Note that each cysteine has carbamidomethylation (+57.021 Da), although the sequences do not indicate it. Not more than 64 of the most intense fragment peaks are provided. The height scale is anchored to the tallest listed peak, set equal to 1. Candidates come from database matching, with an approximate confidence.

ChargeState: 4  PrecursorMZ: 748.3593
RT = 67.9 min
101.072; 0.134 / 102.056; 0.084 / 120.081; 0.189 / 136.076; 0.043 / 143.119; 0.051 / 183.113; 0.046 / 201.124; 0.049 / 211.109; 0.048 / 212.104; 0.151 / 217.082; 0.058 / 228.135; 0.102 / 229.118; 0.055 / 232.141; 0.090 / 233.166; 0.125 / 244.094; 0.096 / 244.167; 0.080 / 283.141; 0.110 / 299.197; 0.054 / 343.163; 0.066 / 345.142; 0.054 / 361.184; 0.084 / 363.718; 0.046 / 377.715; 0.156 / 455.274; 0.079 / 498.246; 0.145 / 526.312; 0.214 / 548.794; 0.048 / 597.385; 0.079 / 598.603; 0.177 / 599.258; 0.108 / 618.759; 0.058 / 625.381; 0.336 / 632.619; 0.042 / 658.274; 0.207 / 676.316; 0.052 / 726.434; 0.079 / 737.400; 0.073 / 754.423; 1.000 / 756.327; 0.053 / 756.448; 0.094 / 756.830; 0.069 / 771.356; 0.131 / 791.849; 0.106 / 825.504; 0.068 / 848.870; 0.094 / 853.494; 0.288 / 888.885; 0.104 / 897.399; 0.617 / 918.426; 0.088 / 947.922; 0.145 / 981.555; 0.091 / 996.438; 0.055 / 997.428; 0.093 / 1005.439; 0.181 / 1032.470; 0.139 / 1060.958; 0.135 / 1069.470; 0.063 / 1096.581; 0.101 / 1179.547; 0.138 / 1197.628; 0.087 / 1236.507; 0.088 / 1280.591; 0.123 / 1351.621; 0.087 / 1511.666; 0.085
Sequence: QRGIAVEVQDTPNACATFNFLCHEGR, 98%
Organism: Homo sapiens
Observed mass: 2989.408 Da
Order taken from the database: Q1-I4, G25-R26
Annotation: 101.072 (a(1)), 102.056 (immonium E), 120.081 (immonium F), 201.124 (int. VE-CO), 211.109 (int. VE-H2O), 212.104 (int. PN), 217.082 (int. DT), 228.135 (int. VQ), 229.118 (int. VE), 232.141 (y(2)), 244.094 (int. QD), 283.141 (int. PNA), 343.163 (int. VQD), 345.142 (int. QDT), 361.184 (y(3)), 377.715 (b(7)^2), 455.274 (b(4)), 498.246 (y(4)), 526.312 (b(5)), 548.794 (b(10)^2), 597.385 (a(6)), 598.603 (y(15)^3), 625.381 (b(6)), 658.274 (y(5)), 676.316 (y(11)^2), 737.400 (b(7)-NH3), 754.423 (b(7)), 756.327 (y(12)^2), 756.830 (y(12)^2+i), 771.356 (y(6)), 791.849 (y(13)^2), 848.870 (y(14)^2), 853.494 (b(8)), 888.885 (y(15)-NH3^2), 897.399 (y(15)^2), 918.426 (y(7)), 947.922 (y(16)^2), 981.555 (b(9)), 996.438 (y(17)-H2O^2), 1005.439 (y(17)^2), 1032.470 (y(8)), 1060.958 (y(18)-NH3^2), 1069.470 (y(18)^2), 1096.581 (b(10)), 1179.547 (y(9)), 1197.628 (b(11)), 1280.591 (y(10)), 1351.621 (y(11)), 1511.666 (y(12))

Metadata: Source species: Homo sapiens. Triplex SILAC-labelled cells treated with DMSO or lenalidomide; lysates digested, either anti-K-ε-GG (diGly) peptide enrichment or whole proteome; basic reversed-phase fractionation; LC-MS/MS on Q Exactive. Recorded for this sample: extract: whole proteome; method: triplex SILAC (light/medium/heavy), basic reversed-phase fractionation, Q Exactive; silac mix: light DMSO, medium lenalidomide 1 uM, heavy lenalidomide 10 uM; fraction: 13. Proteins were digested with trypsin. Method used for fragmentation: HCD.